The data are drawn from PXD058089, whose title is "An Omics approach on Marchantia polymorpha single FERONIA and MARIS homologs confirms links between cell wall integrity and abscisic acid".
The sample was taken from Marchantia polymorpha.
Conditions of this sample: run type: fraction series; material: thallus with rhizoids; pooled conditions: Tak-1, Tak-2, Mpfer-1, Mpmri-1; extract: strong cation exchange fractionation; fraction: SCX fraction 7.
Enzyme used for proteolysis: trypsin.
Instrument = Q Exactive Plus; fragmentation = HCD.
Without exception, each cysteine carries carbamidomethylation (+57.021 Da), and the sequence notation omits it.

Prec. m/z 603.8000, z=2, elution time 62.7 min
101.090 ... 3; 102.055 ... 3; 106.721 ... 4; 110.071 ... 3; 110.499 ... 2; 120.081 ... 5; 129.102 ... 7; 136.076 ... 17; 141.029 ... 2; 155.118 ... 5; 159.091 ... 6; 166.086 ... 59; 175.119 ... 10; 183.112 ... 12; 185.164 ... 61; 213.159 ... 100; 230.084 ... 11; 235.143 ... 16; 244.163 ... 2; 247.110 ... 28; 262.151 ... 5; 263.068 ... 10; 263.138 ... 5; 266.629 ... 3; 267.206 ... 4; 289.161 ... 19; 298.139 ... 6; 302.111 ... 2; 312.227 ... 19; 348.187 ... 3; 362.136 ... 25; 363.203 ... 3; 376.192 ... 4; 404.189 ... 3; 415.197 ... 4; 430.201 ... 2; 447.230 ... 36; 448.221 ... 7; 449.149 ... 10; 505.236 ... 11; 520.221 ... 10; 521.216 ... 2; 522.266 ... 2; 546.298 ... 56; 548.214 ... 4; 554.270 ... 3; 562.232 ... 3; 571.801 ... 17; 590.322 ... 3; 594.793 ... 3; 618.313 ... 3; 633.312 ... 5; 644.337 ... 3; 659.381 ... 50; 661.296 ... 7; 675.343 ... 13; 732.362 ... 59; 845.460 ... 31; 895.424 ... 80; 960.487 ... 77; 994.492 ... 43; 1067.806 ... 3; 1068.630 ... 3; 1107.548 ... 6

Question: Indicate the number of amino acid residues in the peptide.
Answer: The peptide has 10 residues.

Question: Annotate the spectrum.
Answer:
175.119,y1
262.151,y2
376.192,y3
447.230,y4
546.298,y5
659.381,y6
845.460,y7
960.487,y8
554.270,y9(2+)
247.110,b2
362.136,b3
548.214,b4
661.296,b5
430.201,y4-NH3
522.266,y9-CH4SO(2+)
183.112,b2-CH4SO
298.139,b3-CH4SO
520.221,a4
571.801,precursor-CH4SO(2+)
594.793,precursor-H2O(2+)
415.197,int DWL
449.149,int M[+15.9949]DW
562.232,int M[+15.9949]DWL
159.091,imm. W

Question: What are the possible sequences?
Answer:
- VM[+15.9949]DWLVANSR | near certain, 99%

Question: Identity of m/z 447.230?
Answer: m/z: 447.230 | Ion: y4 | Description: the last 4 residues (ANSR), charge 1+